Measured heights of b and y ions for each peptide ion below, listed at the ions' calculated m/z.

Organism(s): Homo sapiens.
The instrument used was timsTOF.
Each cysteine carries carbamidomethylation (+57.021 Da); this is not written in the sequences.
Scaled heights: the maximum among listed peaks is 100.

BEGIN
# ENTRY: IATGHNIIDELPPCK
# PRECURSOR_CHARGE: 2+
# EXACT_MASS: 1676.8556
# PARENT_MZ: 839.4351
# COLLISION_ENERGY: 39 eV
m/z  Int.  Ion
404.196  66.7  y3
480.257  94.3  b5
501.249  48.8  y4
594.299  59.3  b6
614.333  25.2  y5
707.383  61.0  b7
743.376  100.0  y6
820.468  75.6  b8
935.495  42.3  b9
971.487  36.6  y8
1064.537  64.2  b10
1177.621  52.8  b11
1531.757  63.4  b14
END

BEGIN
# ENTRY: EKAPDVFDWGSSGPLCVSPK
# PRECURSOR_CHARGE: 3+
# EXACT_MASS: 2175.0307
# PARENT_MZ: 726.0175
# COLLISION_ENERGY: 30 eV
m/z  Int.  Ion
329.182  18.5  b3
331.198  16.1  y3
400.720  74.4  y7++
429.231  60.6  y8++
430.266  32.7  y4
451.716  31.8  b8++
472.747  28.9  y9++
516.263  45.0  y10++
541.262  34.6  b5
544.756  60.6  b9++
544.774  51.2  y11++
573.267  92.4  b10++
590.297  43.6  y5
616.783  76.3  b11++
637.814  42.2  y12++
640.330  24.2  b6
660.299  41.2  b12++
688.810  100.0  b13++
695.327  56.4  y13++
703.381  45.5  y6
768.861  25.6  y14++
787.398  15.6  b7
800.433  23.2  y7
857.455  46.4  y8
902.425  25.6  b8
924.435  30.3  y17++
944.487  29.4  y9
959.954  38.4  y18++
966.943  50.7  b18++
1031.519  36.5  y10
1088.505  45.5  b9
1088.541  13.3  y11
1145.526  31.8  b10
1232.558  17.5  b11
1376.612  26.5  b13
1389.647  15.2  y13
END

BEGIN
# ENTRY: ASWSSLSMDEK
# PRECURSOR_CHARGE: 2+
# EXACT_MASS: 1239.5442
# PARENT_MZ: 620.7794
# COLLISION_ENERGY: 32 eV
m/z  Int.  Ion
276.155  6.5  y2
345.156  17.2  b3
391.182  9.9  y3
432.188  8.6  b4
519.220  11.7  b5
522.223  29.5  y4
609.255  5.3  y5
632.304  8.6  b6
722.339  38.5  y6
809.371  41.0  y7
896.403  100.0  y8
965.403  7.2  b9
1082.482  15.8  y9
1169.514  12.5  y10
END

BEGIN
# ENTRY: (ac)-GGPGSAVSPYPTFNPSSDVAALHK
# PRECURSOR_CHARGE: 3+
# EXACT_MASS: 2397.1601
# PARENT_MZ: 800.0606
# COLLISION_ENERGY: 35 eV
m/z  Int.  Ion
284.172  40.6  y2
377.216  41.7  y7++
397.256  20.0  y3
398.167  31.1  b5
468.293  48.3  y4
469.204  71.7  b6
512.775  64.4  y10++
539.330  21.1  y5
568.273  83.9  b7
638.398  30.6  y6
655.305  52.8  b8
742.381  40.6  y14++
753.425  28.3  y7
823.912  26.1  y15++
840.457  17.2  y8
872.439  46.7  y16++
915.955  75.0  y17++
927.489  21.1  y9
965.489  100.0  y18++
1001.007  87.3  y19++
1012.473  18.3  b11
1024.542  53.3  y10
1044.523  79.5  y20++
1073.034  55.6  y21++
1113.521  36.7  b12
1121.561  31.7  y22++
1138.585  52.2  y11
1386.701  23.3  y13
END

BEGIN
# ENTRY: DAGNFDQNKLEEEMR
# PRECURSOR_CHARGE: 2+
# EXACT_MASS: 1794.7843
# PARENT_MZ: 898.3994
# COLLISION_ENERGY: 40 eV
m/z  Int.  Ion
435.202  63.6  y3
564.245  52.5  y4
806.371  100.0  y6
934.466  56.8  y7
1048.509  52.5  y8
1176.568  71.2  y9
END

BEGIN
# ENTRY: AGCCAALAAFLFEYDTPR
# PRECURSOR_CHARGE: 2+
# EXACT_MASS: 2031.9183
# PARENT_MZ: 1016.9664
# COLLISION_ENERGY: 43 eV
m/z  Int.  Ion
272.172  77.3  y2
373.219  63.9  y3
520.164  54.6  b5
591.201  39.5  b6
704.285  72.3  b7
780.352  93.3  y6
846.360  37.0  b9
927.421  100.0  y7
993.428  23.5  b10
1040.505  70.6  y8
1106.512  29.4  b11
1187.573  56.3  y9
1258.610  27.7  y10
1329.647  24.4  y11
1513.769  37.0  y13
END

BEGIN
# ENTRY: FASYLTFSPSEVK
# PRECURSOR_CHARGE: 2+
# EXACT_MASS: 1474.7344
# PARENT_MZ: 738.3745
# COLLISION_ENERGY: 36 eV
m/z  Int.  Ion
219.113  13.0  b2
246.181  6.2  y2
306.145  20.5  b3
375.224  18.6  y3
462.256  11.8  y4
469.208  13.0  b4
559.309  20.5  y5
582.292  33.9  b5
646.341  57.1  y6
683.340  12.3  b6
793.409  33.9  y7
830.408  7.7  b7
894.457  100.0  y8
917.440  7.5  b8
1007.541  28.0  y9
1101.525  13.4  b10
1170.604  8.2  y10
1230.568  6.2  b11
1257.636  23.6  y11
1328.673  11.2  y12
1329.636  8.8  b12
END

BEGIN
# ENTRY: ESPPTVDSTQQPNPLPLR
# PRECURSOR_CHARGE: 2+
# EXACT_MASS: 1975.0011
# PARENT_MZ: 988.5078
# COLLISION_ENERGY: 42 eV
m/z  Int.  Ion
385.256  77.0  y3
512.235  58.0  b5
595.393  31.0  y5
611.304  32.5  b6
709.436  77.0  y6
806.488  30.2  y7
934.547  31.0  y8
1042.469  38.1  b10
1163.653  35.7  y10
1170.527  100.0  b11
1250.685  27.0  y11
1267.580  38.1  b12
1381.623  50.8  b13
END

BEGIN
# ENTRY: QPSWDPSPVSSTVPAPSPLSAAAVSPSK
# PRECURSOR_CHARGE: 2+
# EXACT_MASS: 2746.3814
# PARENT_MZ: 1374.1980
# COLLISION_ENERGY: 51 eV
m/z  Int.  Ion
331.198  84.1  y3
418.230  66.7  y4
588.335  28.6  y6
614.257  100.0  b5
659.372  65.1  y7
817.441  61.1  y9
1027.578  53.2  y11
1211.663  49.2  y13
1368.643  47.6  b13
1379.753  34.9  y15
1478.821  50.0  y16
1579.869  21.4  y17
END

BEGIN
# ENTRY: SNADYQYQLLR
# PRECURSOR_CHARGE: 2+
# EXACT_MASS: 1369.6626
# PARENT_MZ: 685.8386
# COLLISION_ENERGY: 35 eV
m/z  Int.  Ion
202.082  46.2  b2
273.119  27.1  b3
288.203  34.8  y2
388.146  60.0  b4
401.287  72.9  y3
529.346  46.7  y4
551.210  54.8  b5
679.268  37.1  b6
692.409  95.7  y5
820.468  77.1  y6
842.332  31.4  b7
970.390  22.4  b8
983.531  34.8  y7
1083.474  38.6  b9
1098.558  100.0  y8
1169.595  40.0  y9
END

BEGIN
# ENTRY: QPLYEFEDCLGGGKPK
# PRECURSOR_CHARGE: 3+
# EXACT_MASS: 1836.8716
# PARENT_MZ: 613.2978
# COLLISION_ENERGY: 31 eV
m/z  Int.  Ion
244.166  21.2  y2
339.203  30.1  b3
372.261  11.7  y3
429.282  15.9  y4
466.237  34.1  y9++
486.303  25.0  y5
502.266  23.5  b4
530.758  18.2  y10++
543.325  100.0  y6
604.292  47.9  y11++
631.309  5.7  b5
656.409  23.5  y7
668.814  18.0  y12++
750.345  9.3  y13++
778.377  28.4  b6
797.864  25.6  b14++
806.887  12.7  y14++
816.440  22.9  y8
855.414  10.8  y15++
907.420  19.1  b7
931.467  12.3  y9
1022.447  10.4  b8
1060.509  13.1  y10
1207.578  7.0  y11
1336.620  11.7  y12
END

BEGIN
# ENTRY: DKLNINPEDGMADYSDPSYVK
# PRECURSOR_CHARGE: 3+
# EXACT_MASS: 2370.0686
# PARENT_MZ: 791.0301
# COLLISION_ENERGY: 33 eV
m/z  Int.  Ion
479.729  68.5  y8++
496.277  100.0  y4
537.243  21.2  y9++
548.767  80.8  b10++
572.761  21.2  y10++
584.340  28.1  b5
593.329  26.0  y5
614.287  78.8  b11++
638.282  48.6  y11++
649.806  87.0  b12++
666.792  67.8  y12++
698.383  44.5  b6
708.356  91.8  y6
795.388  39.7  y7
837.354  46.6  y15++
894.375  19.9  y16++
958.452  26.7  y8
1073.479  54.8  y9
1096.527  63.0  b10
1144.516  39.0  y10
1227.567  26.7  b11
END

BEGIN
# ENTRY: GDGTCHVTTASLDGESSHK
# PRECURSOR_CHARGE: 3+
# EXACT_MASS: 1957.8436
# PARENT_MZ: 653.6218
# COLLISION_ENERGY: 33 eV
m/z  Int.  Ion
230.077  59.8  b3
284.172  53.1  y2
322.654  47.8  y6++
371.204  33.5  y3
380.167  57.1  y7++
436.709  38.4  y8++
458.236  26.3  y4
465.193  40.2  b9++
480.225  42.0  y9++
500.711  32.6  b10++
515.744  55.8  y10++
544.227  78.6  b11++
566.267  24.1  y11++
587.278  32.2  y5
600.769  37.1  b12++
628.214  33.9  b6
644.300  54.4  y6
658.283  43.3  b13++
727.283  15.6  b7
759.327  100.0  y7
814.870  48.7  y15++
828.331  18.8  b8
872.411  25.0  y8
893.905  89.7  y17++
929.378  45.5  b9
959.443  17.9  y9
1000.415  45.5  b10
1030.480  40.2  y10
1087.447  31.7  b11
1131.528  42.0  y11
1200.531  45.5  b12
1232.575  31.7  y12
1315.558  17.4  b13
1588.654  33.9  b16
END

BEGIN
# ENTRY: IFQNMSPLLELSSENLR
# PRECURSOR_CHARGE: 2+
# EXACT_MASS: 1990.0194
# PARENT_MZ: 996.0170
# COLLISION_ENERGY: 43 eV
m/z  Int.  Ion
389.218  100.0  b3
402.246  25.0  y3
503.261  22.1  b4
531.289  10.7  y4
618.321  33.2  y5
634.302  20.7  b5
705.353  21.4  y6
721.334  30.0  b6
818.437  31.1  y7
931.471  31.4  b8
947.479  50.3  y8
1044.555  27.1  b9
1060.563  26.1  y9
1173.597  32.9  b10
1173.647  17.9  y10
1270.700  37.1  y11
1286.681  28.9  b11
1357.732  53.9  y12
1373.713  21.8  b12
1488.773  23.2  y13
1602.816  17.9  y14
END